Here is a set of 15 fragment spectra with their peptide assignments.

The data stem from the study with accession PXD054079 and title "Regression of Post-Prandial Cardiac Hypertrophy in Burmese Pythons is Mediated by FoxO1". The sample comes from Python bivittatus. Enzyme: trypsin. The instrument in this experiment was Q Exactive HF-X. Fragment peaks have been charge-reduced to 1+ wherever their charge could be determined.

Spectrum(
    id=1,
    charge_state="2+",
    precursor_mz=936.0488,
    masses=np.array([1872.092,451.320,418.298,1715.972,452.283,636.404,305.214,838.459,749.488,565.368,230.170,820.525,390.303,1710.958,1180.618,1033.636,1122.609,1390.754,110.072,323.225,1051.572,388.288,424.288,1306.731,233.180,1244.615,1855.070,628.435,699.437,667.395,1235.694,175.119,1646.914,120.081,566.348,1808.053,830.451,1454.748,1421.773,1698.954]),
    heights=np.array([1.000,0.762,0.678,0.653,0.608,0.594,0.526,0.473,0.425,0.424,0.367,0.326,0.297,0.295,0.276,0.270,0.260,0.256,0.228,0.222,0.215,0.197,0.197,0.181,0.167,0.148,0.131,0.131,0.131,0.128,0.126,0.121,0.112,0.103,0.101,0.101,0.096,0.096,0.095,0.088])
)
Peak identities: y1+ +K(+304.21) 451.320, y2+ +D 566.348, y3+ +T 667.395, y5+ +GN 838.459, y7+ +NV 1051.572, y8+ +A 1122.609, y9+ +L 1235.694, y10+ +A 1306.731, b1+ +(+304.21)-F 452.283, b2+ +I 565.368, b3+ +A 636.404, b4+ +L 749.488, b5+ +A 820.525, b7+ +NV 1033.636, a1+ 424.288, imm(F) 120.081, whole tag 305.214
Rank 1: (+304.21)-FIALANVGNTDK(+304.21)
Match probability: 99%
Chemical formula: C72[13C]14H141N17[15N]4O24 | Matched intensity: 49% | Bond coverage: 9 of 11 | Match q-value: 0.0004

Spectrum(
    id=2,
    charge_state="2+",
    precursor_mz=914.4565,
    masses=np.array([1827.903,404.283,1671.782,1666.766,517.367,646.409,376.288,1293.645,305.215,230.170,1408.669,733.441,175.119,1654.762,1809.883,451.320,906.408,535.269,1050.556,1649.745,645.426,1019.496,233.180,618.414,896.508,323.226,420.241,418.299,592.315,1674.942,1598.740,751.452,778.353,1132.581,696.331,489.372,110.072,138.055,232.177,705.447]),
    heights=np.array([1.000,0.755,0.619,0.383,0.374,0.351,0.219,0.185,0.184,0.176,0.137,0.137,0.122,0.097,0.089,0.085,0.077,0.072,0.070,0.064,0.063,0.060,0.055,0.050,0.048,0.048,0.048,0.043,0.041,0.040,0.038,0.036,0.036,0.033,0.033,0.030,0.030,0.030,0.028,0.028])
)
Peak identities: y1+ +R 175.119, y5+ 696.331, y8+ +QLL 1050.556, y10+ +NE 1293.645, y11+ +D 1408.669, b1+ +(+304.21)-D 420.241, b2+ +D 535.269, b4+ +NE 778.353, b5+ +Q 906.408, b6+ +L 1019.496, b7+ +L 1132.581, prec+ 1827.903, whole tag 305.215
Rank 1: (+304.21)-DDNEQLLTQYER
Match probability: 90%
Chemical formula: C71[13C]7H123N19[15N]2O29 | Matched intensity: 34% | Bond coverage: 7 of 11 | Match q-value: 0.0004

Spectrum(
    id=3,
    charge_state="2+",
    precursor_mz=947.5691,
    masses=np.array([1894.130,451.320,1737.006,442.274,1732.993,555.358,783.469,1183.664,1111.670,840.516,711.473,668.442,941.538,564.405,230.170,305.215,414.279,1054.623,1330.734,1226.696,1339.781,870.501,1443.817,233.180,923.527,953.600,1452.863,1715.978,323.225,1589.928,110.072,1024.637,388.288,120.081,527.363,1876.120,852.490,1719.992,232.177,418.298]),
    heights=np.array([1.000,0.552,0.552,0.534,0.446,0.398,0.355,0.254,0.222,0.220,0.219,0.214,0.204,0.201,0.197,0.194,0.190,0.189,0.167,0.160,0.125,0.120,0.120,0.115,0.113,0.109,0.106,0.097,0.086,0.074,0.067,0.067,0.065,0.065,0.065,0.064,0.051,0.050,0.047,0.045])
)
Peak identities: y1+ +K(+304.21) 451.320, y2+ +L 564.405, y3+ +F 711.473, y4+ +E 840.516, y5+ +I 953.600, y6+ +A 1024.637, y7+ +S 1111.670, y8+ +D 1226.696, y9+ +I 1339.781, y10+ +L 1452.863, b1+ +(+304.21)-H 442.274, b2+ +L 555.358, b3+ +I 668.442, b4+ +D 783.469, b5+ +S 870.501, b6+ +A 941.538, b7+ +I 1054.623, b8+ +E 1183.664, b9+ +F 1330.734, b10+ +L 1443.817, b5-H2O+ 852.490, b6-H2O+ 923.527, a1+ 414.279, a2+ 527.363, prec+ 1894.130, imm(H) 110.072, imm(F) 120.081, whole tag 305.215
Rank 1: (+304.21)-HLIDSAIEFLK(+304.21)
Match probability: 99%
Chemical formula: C76[13C]14H146N16[15N]4O23 | Matched intensity: 77% | Bond coverage: 10 of 10 | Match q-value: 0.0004

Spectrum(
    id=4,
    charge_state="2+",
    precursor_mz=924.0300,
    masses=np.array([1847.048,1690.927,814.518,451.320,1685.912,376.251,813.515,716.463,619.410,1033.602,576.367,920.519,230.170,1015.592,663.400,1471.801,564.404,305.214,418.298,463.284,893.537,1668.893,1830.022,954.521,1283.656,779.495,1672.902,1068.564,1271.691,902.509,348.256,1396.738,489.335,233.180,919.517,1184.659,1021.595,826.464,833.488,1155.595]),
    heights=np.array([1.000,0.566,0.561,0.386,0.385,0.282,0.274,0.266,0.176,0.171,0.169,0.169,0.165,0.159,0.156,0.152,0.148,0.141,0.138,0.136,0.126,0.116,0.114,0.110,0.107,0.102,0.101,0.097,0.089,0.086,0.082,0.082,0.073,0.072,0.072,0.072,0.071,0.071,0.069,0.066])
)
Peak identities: y1+ +K(+304.21) 451.320, y2+ +L 564.404, y4+ +SQ 779.495, y5+ +N 893.537, y6+ +Q 1021.595, y7+ +Y 1184.659, y8+ +S 1271.691, y10+ +SL 1471.801, b1+ +(+304.21)-A 376.251, b2+ +S 463.284, b3+ +L 576.367, b4+ +S 663.400, b5+ +Y 826.464, b6+ +Q 954.521, b7+ +N 1068.564, b8+ +S 1155.595, b9+ +Q 1283.656, b10+ +L 1396.738, a1+ 348.256, prec+ 1847.048, whole tag 305.214
Rank 1: (+304.21)-ASLSYQNSQLK(+304.21)
Match probability: 99%
Chemical formula: C69[13C]14H137N17[15N]4O25 | Matched intensity: 49% | Bond coverage: 10 of 10 | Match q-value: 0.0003

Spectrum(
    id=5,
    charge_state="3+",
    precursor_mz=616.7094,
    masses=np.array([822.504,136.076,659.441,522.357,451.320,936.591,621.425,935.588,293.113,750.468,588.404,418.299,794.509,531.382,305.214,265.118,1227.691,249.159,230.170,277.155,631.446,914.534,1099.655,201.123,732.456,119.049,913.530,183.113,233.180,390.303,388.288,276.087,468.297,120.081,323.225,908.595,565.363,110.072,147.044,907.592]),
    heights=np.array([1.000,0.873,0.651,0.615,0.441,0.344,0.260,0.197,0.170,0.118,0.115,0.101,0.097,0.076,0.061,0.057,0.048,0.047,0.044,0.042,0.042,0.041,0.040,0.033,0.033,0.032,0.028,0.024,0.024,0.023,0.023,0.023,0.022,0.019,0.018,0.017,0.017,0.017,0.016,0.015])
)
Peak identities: y1+ +K(+304.21) 451.320, y2+ +A 522.357, y3+ +V 621.425, y4+ +E 750.468, y5+ +Y 913.530, b1+ +(+304.21)-L 418.299, b2+ +L 531.382, b3+ +G 588.404, b4+ +A 659.441, b5+ +Y 822.504, b6+ +L 935.588, b8+ +YE 1227.691, y4-H2O+ 732.456, a1+ 390.303, a4+ 631.446, a5+ 794.509, a6+ 907.592, int YL-CO 249.159, int YE-CO 265.118, int YL 277.155, int YE 293.113, imm(Y) 136.076, whole tag 305.214
Rank 1: (+304.21)-LLGAYLYEVAK(+304.21)
Match probability: 99%
Chemical formula: C76[13C]14H144N14[15N]4O22 | Matched intensity: 87% | Bond coverage: 10 of 10 | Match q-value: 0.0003

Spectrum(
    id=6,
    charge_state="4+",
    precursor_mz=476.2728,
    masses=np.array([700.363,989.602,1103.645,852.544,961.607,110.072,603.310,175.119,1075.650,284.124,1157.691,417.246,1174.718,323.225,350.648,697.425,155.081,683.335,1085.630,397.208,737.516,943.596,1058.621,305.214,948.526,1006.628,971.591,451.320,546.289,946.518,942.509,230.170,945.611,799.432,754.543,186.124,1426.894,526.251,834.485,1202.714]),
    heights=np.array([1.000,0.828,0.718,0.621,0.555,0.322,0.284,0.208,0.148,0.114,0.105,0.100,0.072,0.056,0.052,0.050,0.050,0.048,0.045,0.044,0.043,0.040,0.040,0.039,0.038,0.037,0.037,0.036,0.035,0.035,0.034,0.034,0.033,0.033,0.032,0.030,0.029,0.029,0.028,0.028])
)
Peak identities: y1+ +R 175.119, y3+ +LE 417.246, y4+ +E 546.289, y5+ +G 603.310, y6+ +P 700.363, y7+ +V 799.432, b1+ +(+304.21)-K(+304.21) 737.516, b2+ +D 852.544, b3+ +H 989.602, b4+ +N 1103.645, b5+ +V 1202.714, y6-NH3+ 683.335, b3-H2O+ 971.591, b4-H2O+ 1085.630, a3+ 961.607, a4+ 1075.650, a5+ 1174.718, int PG 155.081, int PGE 284.124, int PGEL 397.208, int PGELE 526.251, imm(H) 110.072, whole tag 305.214
Rank 1: (+304.21)-K(+304.21)DHNVPGELER
Match probability: 99%
Chemical formula: C70[13C]14H138N20[15N]4O25 | Matched intensity: 88% | Bond coverage: 9 of 10 | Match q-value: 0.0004

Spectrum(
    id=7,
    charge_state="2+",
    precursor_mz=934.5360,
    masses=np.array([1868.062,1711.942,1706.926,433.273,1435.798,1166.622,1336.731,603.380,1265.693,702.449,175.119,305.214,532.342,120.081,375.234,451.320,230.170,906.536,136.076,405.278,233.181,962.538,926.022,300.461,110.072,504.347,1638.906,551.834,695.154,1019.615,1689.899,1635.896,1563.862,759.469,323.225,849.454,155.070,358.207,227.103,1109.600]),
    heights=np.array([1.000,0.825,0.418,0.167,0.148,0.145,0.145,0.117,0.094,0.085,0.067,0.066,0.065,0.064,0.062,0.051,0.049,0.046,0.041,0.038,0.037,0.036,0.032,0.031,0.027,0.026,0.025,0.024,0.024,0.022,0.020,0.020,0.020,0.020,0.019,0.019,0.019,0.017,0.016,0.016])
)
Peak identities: y1+ +R 175.119, y3+ +SL 375.234, y7+ 849.454, y8+ +L 962.538, y9+ +F 1109.600, y10+ +G 1166.622, y11+ +V 1265.693, y12+ +A 1336.731, y13+ +V 1435.798, b1+ +(+304.21)-Q 433.273, b2+ +V 532.342, b3+ +A 603.380, b4+ +V 702.449, b5+ +G 759.469, b6+ +F 906.536, b7+ +L 1019.615, y3-NH3+ 358.207, a1+ 405.278, a2+ 504.347, prec-NH3++ 926.022, prec+ 1868.062, imm(F) 120.081, whole tag 305.214
Rank 1: (+304.21)-QVAVGFLTLMESLR
Match probability: 99%
Chemical formula: C78[13C]7H143N19[15N]2O23S | Matched intensity: 60% | Bond coverage: 9 of 13 | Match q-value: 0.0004

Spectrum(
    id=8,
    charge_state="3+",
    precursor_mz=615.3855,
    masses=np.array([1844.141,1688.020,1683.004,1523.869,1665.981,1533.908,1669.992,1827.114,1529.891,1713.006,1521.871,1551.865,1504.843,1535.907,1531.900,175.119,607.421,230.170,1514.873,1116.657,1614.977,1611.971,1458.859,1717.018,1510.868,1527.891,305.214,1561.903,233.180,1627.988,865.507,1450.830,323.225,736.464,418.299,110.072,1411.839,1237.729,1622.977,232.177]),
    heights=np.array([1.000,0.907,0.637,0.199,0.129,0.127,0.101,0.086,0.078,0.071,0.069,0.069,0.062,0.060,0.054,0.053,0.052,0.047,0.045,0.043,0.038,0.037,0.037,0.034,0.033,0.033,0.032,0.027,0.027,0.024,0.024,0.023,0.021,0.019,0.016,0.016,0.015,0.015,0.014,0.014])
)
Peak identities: y1+ +R 175.119, y2+ +K(+304.21) 607.421, y3+ +E 736.464, y4+ +E 865.507, b1+ +(+304.21)-L 418.299, b5+ 1237.729, prec+ 1844.141, whole tag 305.214
Rank 1: (+304.21)-LK(+304.21)EEEK(+304.21)R
Match probability: 85%
Also possible: something unlisted 15%
Chemical formula: C63[13C]21H145N15[15N]6O23 | Matched intensity: 28% | Bond coverage: 5 of 6

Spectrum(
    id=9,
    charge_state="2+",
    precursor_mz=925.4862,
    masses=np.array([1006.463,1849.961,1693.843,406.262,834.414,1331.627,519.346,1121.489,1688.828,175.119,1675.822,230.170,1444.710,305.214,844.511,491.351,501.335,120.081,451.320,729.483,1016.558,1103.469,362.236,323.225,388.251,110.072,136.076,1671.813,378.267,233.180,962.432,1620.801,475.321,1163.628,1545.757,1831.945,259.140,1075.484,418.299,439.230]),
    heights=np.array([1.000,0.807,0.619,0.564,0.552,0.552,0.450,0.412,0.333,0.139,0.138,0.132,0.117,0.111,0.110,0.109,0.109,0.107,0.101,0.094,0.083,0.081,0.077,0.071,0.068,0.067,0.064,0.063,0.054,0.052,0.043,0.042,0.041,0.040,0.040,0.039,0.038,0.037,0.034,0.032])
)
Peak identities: y1+ +R 175.119, y3+ +YT 439.230, y6+ +FFT 834.414, y8+ +GD 1006.463, y9+ +D 1121.489, y11+ +PI 1331.627, y12+ +I 1444.710, b1+ +(+304.21)-T 406.262, b2+ +I 519.346, b4+ +PI 729.483, b5+ +D 844.511, b7+ +GD 1016.558, b8+ +F 1163.628, y2-NH3+ 259.140, y9-H2O+ 1103.469, b2-H2O+ 501.335, a1+ 378.267, a2+ 491.351, prec+ 1849.961, imm(F) 120.081, imm(Y) 136.076, whole tag 305.214
Rank 1: (+304.21)-TIPIDGDFFTYTR
Match probability: 99%
Chemical formula: C80[13C]7H129N17[15N]2O25 | Matched intensity: 74% | Bond coverage: 8 of 12 | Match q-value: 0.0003

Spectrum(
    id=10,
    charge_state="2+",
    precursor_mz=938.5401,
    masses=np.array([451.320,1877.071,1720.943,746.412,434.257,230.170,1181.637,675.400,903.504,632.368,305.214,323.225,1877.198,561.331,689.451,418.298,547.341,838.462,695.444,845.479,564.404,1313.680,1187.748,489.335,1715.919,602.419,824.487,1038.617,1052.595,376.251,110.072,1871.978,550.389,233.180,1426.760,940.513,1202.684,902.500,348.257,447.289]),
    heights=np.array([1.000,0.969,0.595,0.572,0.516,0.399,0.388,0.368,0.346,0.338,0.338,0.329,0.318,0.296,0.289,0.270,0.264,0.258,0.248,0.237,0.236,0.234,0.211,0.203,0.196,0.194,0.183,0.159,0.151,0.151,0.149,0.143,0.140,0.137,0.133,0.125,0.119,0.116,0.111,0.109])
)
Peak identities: y1+ +K(+304.21) 451.320, y2+ +I 564.404, y3+ +M 695.444, y4+ +E 824.487, y6+ +TL 1038.617, b1+ +(+304.21)-E 434.257, b2+ +I 547.341, b3+ +Q 675.400, b4+ +Y 838.462, b6+ +TL 1052.595, b7+ +E 1181.637, whole tag 305.214
Rank 1: (+304.21)-EIQYTLEMIK(+304.21)
Match probability: 99%
Chemical formula: C73[13C]14H144N14[15N]4O24S | Matched intensity: 36% | Bond coverage: 8 of 9 | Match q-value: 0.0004

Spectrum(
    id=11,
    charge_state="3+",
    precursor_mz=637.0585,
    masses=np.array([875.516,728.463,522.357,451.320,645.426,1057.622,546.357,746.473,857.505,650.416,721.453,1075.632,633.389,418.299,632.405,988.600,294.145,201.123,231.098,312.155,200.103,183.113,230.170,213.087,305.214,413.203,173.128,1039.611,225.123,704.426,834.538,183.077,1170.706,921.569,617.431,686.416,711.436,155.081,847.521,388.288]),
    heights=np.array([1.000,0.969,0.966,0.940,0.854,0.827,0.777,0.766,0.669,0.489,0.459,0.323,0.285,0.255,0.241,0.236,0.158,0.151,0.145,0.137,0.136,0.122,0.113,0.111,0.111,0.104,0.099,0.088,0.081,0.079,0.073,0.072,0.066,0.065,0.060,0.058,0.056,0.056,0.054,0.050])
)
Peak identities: y1+ +K(+304.21) 451.320, y2+ +A 522.357, y3+ +Q 650.416, y4+ +A 721.453, y5+ +L 834.538, y6+ +S 921.569, b1+ +(+304.21)-L 418.299, b2+ +Q 546.357, b3+ +V 645.426, b4+ +T 746.473, b5+ +E 875.516, b6+ +L 988.600, b7+ +S 1075.632, y3-H2O+ 632.405, y3-NH3+ 633.389, y4-NH3+ 704.426, b4-H2O+ 728.463, b5-H2O+ 857.505, b7-H2O+ 1057.622, b8-H2O+ 1170.706, a3+ 617.431, a5+ 847.521, int VT-CO 173.128, int VT-H2O 183.113, int AQ 200.103, int VT 201.123, int TE-H2O 213.087, int TE 231.098, whole tag 305.214
Rank 1: (+304.21)-LQVTELSLAQAK(+304.21)
Match probability: 99%
Chemical formula: C73[13C]14H151N17[15N]4O25 | Matched intensity: 92% | Bond coverage: 11 of 11 | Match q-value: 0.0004

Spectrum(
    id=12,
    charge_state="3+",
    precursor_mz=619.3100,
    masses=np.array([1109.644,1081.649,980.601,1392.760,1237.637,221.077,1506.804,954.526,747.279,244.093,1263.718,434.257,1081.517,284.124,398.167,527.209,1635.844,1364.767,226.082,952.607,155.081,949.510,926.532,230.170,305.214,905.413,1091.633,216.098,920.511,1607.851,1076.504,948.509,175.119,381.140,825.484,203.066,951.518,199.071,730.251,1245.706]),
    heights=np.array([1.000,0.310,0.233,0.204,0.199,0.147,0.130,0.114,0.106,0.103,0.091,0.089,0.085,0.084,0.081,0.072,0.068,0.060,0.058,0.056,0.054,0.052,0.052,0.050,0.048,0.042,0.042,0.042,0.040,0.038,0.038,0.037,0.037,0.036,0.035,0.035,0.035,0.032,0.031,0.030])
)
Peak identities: y2+ +SD 221.077, y7+ 747.279, b1+ +(+304.21)-E 434.257, b4+ +GGK(+304.21) 980.601, b5+ +E 1109.644, b7+ +PG 1263.718, b8+ +E 1392.760, b9+ +N 1506.804, b10+ +E 1635.844, y2-H2O+ 203.066, y7-NH3+ 730.251, b5-H2O+ 1091.633, b7-H2O+ 1245.706, a4+ 952.607, a5+ 1081.649, a8+ 1364.767, a10+ 1607.851, int PG 155.081, int EN-CO 216.098, int EN-H2O 226.082, int EN 244.093, int EPG 284.124, int PGEN 398.167, int PGENE 527.209, whole tag 305.214
Rank 1: (+304.21)-EGGK(+304.21)EPGENESD
Match probability: 99%
Chemical formula: C64[13C]14H124N16[15N]4O31 | Matched intensity: 78% | Bond coverage: 7 of 11 | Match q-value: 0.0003

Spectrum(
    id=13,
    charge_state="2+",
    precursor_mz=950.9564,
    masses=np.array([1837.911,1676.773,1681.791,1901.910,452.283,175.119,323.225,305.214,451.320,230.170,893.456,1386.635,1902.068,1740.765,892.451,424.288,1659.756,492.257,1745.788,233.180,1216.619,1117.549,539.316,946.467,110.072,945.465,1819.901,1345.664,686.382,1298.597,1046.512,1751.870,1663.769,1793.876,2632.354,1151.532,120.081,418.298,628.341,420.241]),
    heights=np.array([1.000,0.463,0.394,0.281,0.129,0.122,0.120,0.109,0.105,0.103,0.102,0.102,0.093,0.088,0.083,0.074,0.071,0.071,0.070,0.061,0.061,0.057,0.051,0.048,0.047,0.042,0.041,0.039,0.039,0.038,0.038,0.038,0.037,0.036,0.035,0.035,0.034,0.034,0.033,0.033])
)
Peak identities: y1+ +R 175.119, b1+ +(+304.21)-F 452.283, b2+ +S 539.316, b3+ +F 686.382, b6+ +SGD 945.465, b7+ +T 1046.512, b8+ +A 1117.549, b9+ +V 1216.619, b10+ +E 1345.664, y4-CH4SO+ 492.257, y8-CH4SO+ 892.451, y11-CH4SO+ 1151.532, y12-CH4SO+ 1298.597, a1+ 424.288, imm(F) 120.081, whole tag 305.214, b6+ 13C 946.467
Rank 1: (+304.21)-FSFSGDTAVEM(+15.99)SFR
Match probability: 99%
Chemical formula: C78[13C]7H126N18[15N]2O27S | Matched intensity: 24% | Bond coverage: 9 of 13 | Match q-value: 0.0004

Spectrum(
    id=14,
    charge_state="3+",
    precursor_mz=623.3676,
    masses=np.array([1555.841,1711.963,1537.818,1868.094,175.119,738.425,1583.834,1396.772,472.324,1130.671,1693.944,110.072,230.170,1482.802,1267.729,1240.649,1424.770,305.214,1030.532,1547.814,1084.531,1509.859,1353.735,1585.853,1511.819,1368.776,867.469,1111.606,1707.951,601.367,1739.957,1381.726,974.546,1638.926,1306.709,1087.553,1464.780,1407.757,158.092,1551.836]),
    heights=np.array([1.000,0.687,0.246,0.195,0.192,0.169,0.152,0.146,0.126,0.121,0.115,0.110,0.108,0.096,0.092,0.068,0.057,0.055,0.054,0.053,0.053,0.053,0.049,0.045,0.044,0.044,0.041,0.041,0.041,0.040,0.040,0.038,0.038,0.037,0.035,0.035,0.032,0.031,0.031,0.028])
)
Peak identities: y1+ +R 175.119, y4+ +LAL 472.324, y5+ +E 601.367, y6+ +H 738.425, y7+ +E 867.469, y8+ +Y 1030.532, b4+ 1130.671, b5+ +H 1267.729, b6+ +E 1396.772, b7+ +L 1509.859, y1-NH3+ 158.092, a6+ 1368.776, prec+ 1868.094, imm(H) 110.072, whole tag 305.214
Rank 1: (+304.21)-TK(+304.21)YEHELALR
Match probability: 99%
Chemical formula: C72[13C]14H140N18[15N]4O23 | Matched intensity: 32% | Bond coverage: 7 of 9 | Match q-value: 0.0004

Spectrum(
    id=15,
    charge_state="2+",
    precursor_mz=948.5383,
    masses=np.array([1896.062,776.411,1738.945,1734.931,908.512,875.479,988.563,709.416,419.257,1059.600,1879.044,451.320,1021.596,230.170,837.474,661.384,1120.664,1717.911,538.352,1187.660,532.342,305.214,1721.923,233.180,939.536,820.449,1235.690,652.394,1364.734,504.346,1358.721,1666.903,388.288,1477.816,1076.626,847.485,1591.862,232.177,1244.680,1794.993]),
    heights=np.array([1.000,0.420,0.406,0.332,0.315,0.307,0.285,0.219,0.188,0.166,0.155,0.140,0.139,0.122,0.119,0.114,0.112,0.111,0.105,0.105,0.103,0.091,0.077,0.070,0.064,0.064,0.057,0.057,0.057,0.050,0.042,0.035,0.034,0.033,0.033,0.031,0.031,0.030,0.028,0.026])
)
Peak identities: y1+ +K(+304.21) 451.320, y2+ +S 538.352, y3+ +N 652.394, y4+ +G 709.416, y5+ +Q 837.474, y6+ +A 908.512, y7+ +I 1021.596, y8+ +V 1120.664, y9+ +D 1235.690, y10+ +E 1364.734, y11+ +I 1477.816, b1+ +(+304.21)-N 419.257, b2+ +I 532.342, b3+ +E 661.384, b4+ +D 776.411, b5+ +V 875.479, b6+ +I 988.563, b7+ +A 1059.600, b8+ +Q 1187.660, b9+ +G 1244.680, b10+ +N 1358.721, y5-NH3+ 820.449, a2+ 504.346, a5+ 847.485, prec-H2O++ 939.536, prec+ 1896.062, whole tag 305.214
Rank 1: (+304.21)-NIEDVIAQGNSK(+304.21)
Match probability: 99%
Chemical formula: C69[13C]14H140N18[15N]4O27 | Matched intensity: 75% | Bond coverage: 11 of 11 | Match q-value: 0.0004